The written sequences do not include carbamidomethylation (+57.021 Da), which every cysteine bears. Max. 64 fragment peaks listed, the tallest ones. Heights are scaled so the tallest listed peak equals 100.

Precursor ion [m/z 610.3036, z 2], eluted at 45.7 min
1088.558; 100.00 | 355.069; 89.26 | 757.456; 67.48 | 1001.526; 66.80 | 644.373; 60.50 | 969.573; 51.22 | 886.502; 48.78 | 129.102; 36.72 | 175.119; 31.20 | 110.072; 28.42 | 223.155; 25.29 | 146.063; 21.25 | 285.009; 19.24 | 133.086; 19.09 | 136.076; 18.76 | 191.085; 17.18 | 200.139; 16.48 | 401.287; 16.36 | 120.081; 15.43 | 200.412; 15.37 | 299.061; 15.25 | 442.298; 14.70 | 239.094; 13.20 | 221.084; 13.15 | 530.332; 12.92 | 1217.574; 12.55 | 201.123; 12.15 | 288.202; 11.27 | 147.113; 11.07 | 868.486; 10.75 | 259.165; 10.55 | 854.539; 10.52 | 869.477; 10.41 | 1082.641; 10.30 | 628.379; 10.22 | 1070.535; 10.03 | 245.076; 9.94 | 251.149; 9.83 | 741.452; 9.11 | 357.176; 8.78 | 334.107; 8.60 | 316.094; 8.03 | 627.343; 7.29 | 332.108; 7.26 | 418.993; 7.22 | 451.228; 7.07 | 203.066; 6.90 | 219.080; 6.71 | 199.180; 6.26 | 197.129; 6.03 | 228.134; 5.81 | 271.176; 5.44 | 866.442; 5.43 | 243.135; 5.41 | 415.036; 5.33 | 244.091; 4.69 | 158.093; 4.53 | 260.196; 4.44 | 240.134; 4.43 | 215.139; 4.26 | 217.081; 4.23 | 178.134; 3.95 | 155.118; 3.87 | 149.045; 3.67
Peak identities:
m/z 158.093: y1-NH3
m/z 175.119: y1
m/z 191.085: a2
m/z 200.139: LN-CO internal
m/z 203.066: SD internal
m/z 215.139: EL-CO internal
m/z 217.081: DE-CO internal
m/z 219.080: b2
m/z 228.134: LN internal
m/z 243.135: EL internal
m/z 244.091: NE internal
m/z 245.076: DE internal
m/z 271.176: y2-NH3
m/z 288.202: y2
m/z 316.094: b3-H2O
m/z 332.108: SDE internal
m/z 334.107: b3
m/z 357.176: ELN internal
m/z 401.287: y3
m/z 530.332: y4
m/z 627.343: y5-NH3
m/z 644.373: y5
m/z 757.456: y6
m/z 868.486: y7-H2O
m/z 869.477: y7-NH3
m/z 886.502: y7
m/z 1001.526: y8
m/z 1088.558: y9
Candidate peptides: {"MSDELNEIIR": "very strong"}
Molecular formula: C50H86N14O19S
Calculated monoisotopic mass: 1218.5914 Da
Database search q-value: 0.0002
From protein: Vinculin (LOC552082, A0A7M7MVH9)
Residues: 236-245
Taxon: Apis mellifera
Measured neutral mass: 1218.593 Da
Order not fixed by the main ion series: none

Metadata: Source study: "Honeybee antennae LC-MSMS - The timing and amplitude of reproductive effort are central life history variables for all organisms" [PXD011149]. The sample was sourced from Apis mellifera. Proteins were subjected to digestion with trypsin. Acquisition was done on Q Exactive.